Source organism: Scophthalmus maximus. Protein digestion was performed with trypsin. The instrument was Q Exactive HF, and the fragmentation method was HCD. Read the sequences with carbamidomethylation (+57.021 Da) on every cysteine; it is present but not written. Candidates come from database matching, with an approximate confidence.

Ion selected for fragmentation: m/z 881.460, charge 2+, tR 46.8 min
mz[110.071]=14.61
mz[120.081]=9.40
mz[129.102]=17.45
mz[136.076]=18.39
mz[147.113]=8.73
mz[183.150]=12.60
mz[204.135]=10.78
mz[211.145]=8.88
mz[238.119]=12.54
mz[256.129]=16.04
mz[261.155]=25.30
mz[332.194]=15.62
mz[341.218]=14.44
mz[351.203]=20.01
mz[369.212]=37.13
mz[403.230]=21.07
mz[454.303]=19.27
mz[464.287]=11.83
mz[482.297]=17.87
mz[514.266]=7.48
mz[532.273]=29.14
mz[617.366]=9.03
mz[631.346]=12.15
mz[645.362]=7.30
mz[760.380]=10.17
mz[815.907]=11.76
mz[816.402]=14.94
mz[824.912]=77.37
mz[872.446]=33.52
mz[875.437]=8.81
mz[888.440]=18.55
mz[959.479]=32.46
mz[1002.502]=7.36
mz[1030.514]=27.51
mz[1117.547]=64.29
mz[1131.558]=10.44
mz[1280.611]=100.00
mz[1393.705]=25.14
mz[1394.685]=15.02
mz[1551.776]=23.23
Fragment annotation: y1 +K (147.113), y2 +G (204.135), y3 +G (261.155), y4 +A (332.194), y5 +A (403.230), y6 +E (532.273), y7 +V (631.346), y8 +E (760.380), y9 +Q (888.440), y10 +A (959.479), y11 +A (1030.514), y12 +S (1117.547), y13 +Y (1280.611), y14 +I (1393.705), y16 +GT (1551.776), y17++ +P (824.912), b2 +LP (211.145), b4 +GT (369.212), b5 +I (482.297), b6 +Y (645.362), b11 (1131.558), y1-H2O (129.102), y6-H2O (514.266), y17-H2O++ (815.907), y17-NH3++ (816.402), b4-H2O (351.203), b5-H2O (464.287), a2 (183.150), a4 (341.218), a5 (454.303), a6 (617.366), precursor-H2O++ (872.446), int PGT-H2O (238.119), int PGT (256.129), Y immonium (136.076)
Putative peptide: LPGTIYSAAQEVEAAGGK 90%
Molecular formula: C77H124N20O27; Explained intensity: 94%; Cleavages seen: 16 of 17; Residues the ladder does not order: G3-T4